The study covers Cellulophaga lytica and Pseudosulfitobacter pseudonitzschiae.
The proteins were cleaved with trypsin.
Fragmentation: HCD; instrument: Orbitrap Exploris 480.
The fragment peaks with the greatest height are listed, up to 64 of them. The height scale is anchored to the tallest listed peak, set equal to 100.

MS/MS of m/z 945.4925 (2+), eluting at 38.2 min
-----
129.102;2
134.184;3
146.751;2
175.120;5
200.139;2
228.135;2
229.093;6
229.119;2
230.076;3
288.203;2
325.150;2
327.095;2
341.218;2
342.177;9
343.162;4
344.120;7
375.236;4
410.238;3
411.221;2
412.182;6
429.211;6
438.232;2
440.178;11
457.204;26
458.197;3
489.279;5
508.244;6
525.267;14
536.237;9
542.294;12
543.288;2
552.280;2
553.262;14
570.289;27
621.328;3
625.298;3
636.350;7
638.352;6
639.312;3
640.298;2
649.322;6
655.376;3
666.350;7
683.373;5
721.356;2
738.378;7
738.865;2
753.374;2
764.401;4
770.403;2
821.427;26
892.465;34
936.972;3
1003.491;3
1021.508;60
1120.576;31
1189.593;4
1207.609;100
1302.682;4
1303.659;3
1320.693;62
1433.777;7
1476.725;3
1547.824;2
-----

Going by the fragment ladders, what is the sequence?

In neutral form, the 2+ precursor at m/z 945.4925 has a mass of 1888.970 Da.

Beginning at water plus a proton (19.018), read the y ions from the C-terminus:
y1 175.120: +156.102 = R
y2 288.203: +113.083 = L/I
y3 375.236: +87.033 = S
y4 489.279: +114.043 = N
y5 636.350: +147.071 = F
y6 764.401: +128.051 = Q
y7 821.427: +57.026 = G
y8 892.465: +71.038 = A
y9 1021.508: +129.043 = E
y10 1120.576: +99.068 = V
y11 1207.609: +87.033 = S
y12 1320.693: +113.084 = L/I
y13 1433.777: +113.084 = L/I
y14 1547.824: +114.047 = N
Delta mass, final y ion to intact peptide (MH+): 342.15 = a gap that this step does not resolve

Here is the b series, read from the N-terminus and starting from a proton (1.007):
b2 229.119: +228.112 = a gap, perhaps D + L/I, or E + V, or M + P
b3 343.162: +114.043 = N
b4 457.204: +114.042 = N
b5 570.289: +113.085 = L/I
b6 683.373: +113.084 = L/I
b7 770.403: +87.030 = S

These singly charged ions give only part of the sequence: <gap 228.112>NNLLSVEAGQFNSLR. L stands for leucine or isoleucine, which have the same mass.

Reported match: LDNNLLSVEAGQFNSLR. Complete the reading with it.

228.112 = LD (calculated 228.111)
Peptide mass: 1888.964 Da (calculated).

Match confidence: 99%
Interpreted peaks: y1 175.120, int(NL-CO) 200.139, int(NL) 228.135, int(NN) 229.093, b2 229.119, int(DN) 230.076, y2 288.203, b3-H2O 325.150, int(NLL) 341.218, int(NNL) 342.177, b3 343.162, int(DNN) 344.120, y3 375.236, a4 429.211, b4-NH3 440.178, b4 457.204, y4 489.279, a5 542.294, b5-H2O 552.280, b5-NH3 553.262, b5 570.289, y5 636.350, a6 655.376, b6-NH3 666.350, b6 683.373, b7-NH3 753.374, y6 764.401, b7 770.403, y7 821.427, y8 892.465, parent-NH3++ 936.972, y9-H2O 1003.491, y9 1021.508, y10 1120.576, y11-H2O 1189.593, y11 1207.609, y12-H2O 1302.682, y12-NH3 1303.659, y12 1320.693, y13 1433.777, y14 1547.824